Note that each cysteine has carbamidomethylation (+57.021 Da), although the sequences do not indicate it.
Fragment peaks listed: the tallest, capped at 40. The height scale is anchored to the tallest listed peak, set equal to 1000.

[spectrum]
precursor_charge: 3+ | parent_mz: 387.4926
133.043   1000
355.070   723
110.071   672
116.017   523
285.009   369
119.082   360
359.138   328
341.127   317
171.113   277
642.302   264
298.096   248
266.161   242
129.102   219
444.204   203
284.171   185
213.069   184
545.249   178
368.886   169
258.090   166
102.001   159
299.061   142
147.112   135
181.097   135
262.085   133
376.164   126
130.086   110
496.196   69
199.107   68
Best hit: CPTCPTCHK
How sure: 99%
Runners-up: nothing close
Monoisotopic mass: 1159.4573 Da | Bond coverage: 7 of 8 | Order not fixed by the main ion series: C1-P2
Fragment assignments:
immonium H	110.071
y1-H2O	129.102
y1-NH3	130.086
a1	133.043
y1	147.112
internal-PT-CO	171.113
internal-PT-H2O	181.097
internal-PT	199.107
b2	258.090
internal-TC	262.085
y2-H2O	266.161
y2	284.171
internal-CH	298.096
b3-H2O	341.127
b3	359.138
y3	444.204
internal-PTCH	496.196
y4	545.249
y5	642.302

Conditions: Organism(s): Rattus norvegicus. Experimental condition: method: nanoLC-MS/MS, data-dependent acquisition, label-free. The digestion used trypsin.